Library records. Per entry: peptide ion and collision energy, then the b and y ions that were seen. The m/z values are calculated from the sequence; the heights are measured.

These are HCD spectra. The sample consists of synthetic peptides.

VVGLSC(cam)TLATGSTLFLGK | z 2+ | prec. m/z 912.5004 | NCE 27
147.113 8 y1
199.144 28 b2
204.134 38 y2
256.166 65 b3
317.218 34 y3
369.250 17 b4
456.282 11 b5
464.287 34 y4
577.371 10 y5
616.312 6 b6
678.419 11 y6
684.863 5 y13(2+)
717.360 8 b7
728.379 4 y14(2+)
765.451 12 y7
784.921 6 y15(2+)
813.432 24 y16(2+)
822.472 46 y8
830.444 12 b8
862.966 12 y17(2+)
901.481 10 b9
923.520 71 y9
994.557 100 y10
1002.529 3 b10
1107.641 49 y11
1208.688 45 y12
1247.630 2 b13
1360.714 3 b14
1368.719 47 y13
1455.751 53 y14
1507.782 2 b15
1568.835 2 y15
1625.857 15 y16

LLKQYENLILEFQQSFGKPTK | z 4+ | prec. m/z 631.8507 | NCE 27
147.113 2 y1
227.175 7 b2
248.160 1 y2
345.213 10 y3
382.719 1 y7(2+)
388.221 1 b6(2+)
445.243 9 b7(2+)
446.748 2 y8(2+)
470.586 4 y12(3+)
483.329 1 b4
501.785 14 b8(2+)
508.280 2 y13(3+)
510.777 2 y9(2+)
530.330 4 y5
558.327 3 b9(2+)
584.311 19 y10(2+)
614.869 1 b10(2+)
646.392 1 b5
648.833 28 y11(2+)
677.398 3 y6
679.390 1 b11(2+)
705.375 100 y12(2+)
761.917 42 y13(2+)
764.430 7 y7
766.742 13 y19(3+)
775.435 4 b6
804.437 5 y20(3+)
818.459 6 y14(2+)
875.480 9 y15(2+)
889.478 14 b7
892.489 5 y8
1002.562 17 b8
1020.547 2 y9
1021.533 2 y17(2+)
1085.563 1 y18(2+)
1115.646 3 b9
1167.616 2 y10
1296.658 1 y11

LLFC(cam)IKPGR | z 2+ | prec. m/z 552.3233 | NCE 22
175.119 3 y1
227.175 24 b2
232.140 1 y2
329.193 37 y3
365.705 14 y6(2+)
374.244 8 b3
439.239 100 y7(2+)
457.288 23 y4
495.781 21 y8(2+)
534.274 14 b4
570.372 17 y5
647.359 13 b5
730.403 18 y6
775.453 7 b6
877.471 25 y7

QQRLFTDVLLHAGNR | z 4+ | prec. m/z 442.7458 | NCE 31
175.119 12 y1
277.643 71 y5(2+)
334.185 20 y6(2+)
346.183 33 y3
390.727 29 y7(2+)
413.226 8 b3
417.220 100 y4
440.262 31 y8(2+)
497.775 26 y9(2+)
504.620 7 y13(3+)
526.310 9 b4
547.306 3 y14(3+)
548.299 20 y10(2+)
554.279 96 y5
621.833 2 y11(2+)
667.363 50 y6
780.448 22 y7
889.453 3 b7
988.521 3 b8

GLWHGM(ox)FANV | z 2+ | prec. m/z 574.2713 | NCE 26
118.086 21 y1
232.129 57 y2
458.710 19 b8(2+)
494.251 9 b4
515.732 28 b9(2+)
698.308 21 b6
916.413 100 b8
1030.456 42 b9

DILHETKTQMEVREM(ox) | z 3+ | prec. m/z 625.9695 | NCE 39
166.053 16 y1
229.118 100 b2
240.134 8 b4(2+)
295.096 8 y2
342.202 5 b3
451.197 25 y3
479.261 33 b4
550.265 66 y4
584.278 9 y9(2+)
608.304 32 b5
634.802 7 y10(2+)
679.308 58 y5
699.324 7 y11(2+)
709.352 22 b6
767.853 14 y12(2+)
810.348 53 y6
837.446 6 b7
938.407 17 y7
1039.455 24 y8
1167.550 4 y9
1268.597 7 y10